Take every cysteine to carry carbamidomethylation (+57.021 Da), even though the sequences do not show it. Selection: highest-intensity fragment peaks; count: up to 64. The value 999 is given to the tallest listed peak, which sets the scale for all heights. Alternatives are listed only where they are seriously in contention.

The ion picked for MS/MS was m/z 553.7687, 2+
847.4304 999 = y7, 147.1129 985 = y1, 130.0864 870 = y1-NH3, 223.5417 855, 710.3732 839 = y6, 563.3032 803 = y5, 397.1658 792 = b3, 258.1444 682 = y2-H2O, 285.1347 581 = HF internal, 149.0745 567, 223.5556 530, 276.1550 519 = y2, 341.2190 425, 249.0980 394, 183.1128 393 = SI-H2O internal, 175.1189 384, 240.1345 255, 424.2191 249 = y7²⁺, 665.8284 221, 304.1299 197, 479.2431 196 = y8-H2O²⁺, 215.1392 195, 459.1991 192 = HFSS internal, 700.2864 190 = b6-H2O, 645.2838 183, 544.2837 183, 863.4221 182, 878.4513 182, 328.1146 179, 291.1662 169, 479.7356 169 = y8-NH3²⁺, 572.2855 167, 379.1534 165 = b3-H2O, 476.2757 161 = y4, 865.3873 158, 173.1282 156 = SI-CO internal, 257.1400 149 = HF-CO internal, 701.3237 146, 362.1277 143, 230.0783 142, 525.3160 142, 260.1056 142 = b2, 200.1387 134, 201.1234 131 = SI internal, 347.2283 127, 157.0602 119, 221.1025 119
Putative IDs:
  MQHFSSIEK, probability 0.99
Modified residues: none; Elemental formula: C48H75N13O15S; Precursor mass error: +0.2 ppm; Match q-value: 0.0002; Protein's organism: Cajanus cajan; Neutral mass: 1105.523 Da; Order not fixed by the main ion series: M1-Q2, S6-I7

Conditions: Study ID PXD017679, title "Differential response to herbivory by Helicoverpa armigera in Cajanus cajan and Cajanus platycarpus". The sample analysed here came from Cajanus cajan. The sample: material: leaf. Digestion protease: trypsin. Recorded on Q Exactive HF.